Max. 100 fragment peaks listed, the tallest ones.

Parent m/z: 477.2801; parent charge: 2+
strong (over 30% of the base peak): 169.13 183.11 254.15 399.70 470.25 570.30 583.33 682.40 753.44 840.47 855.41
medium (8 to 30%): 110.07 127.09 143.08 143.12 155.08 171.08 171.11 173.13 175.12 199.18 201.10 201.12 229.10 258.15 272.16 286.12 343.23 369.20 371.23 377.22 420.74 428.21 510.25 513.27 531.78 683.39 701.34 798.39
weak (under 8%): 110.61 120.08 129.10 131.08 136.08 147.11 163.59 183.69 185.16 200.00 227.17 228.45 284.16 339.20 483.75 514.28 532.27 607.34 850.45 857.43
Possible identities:
1) LSAVLTGHR (prob. 0.99)
Molecular formula: C41H72N14O12 | Share of listed intensity explained: 53% | Cleavages seen: 7 of 8 | Observed mass: 952.546 Da | Cleavage: one end was not made by the enzyme
Fragment annotation: y1 +R (175.12), y3 +GH (369.20), y4 +T (470.25), y5 +L (583.33), y6 +V (682.40), y7 +A (753.44), y7++ (377.22), y8 +S (840.47), y8++ (420.74), b2 +LS (201.12), b3 +A (272.16), b4 +V (371.23), b2-H2O (183.11), b3-H2O (254.15), a2 (173.13), a4 (343.23), AV-CO internal (143.12), AV internal (171.11), SAV internal (258.15), Imm-H (110.07)

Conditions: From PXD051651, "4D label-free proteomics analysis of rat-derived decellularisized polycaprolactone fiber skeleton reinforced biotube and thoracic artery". In terms of species, the sample is from Rattus norvegicus. Sample details: material: decellularized polycaprolactone fiber reinforced biotube. Proteins were cut into peptides with trypsin. Precursors were fragmented using HCD; instrument: Orbitrap Fusion.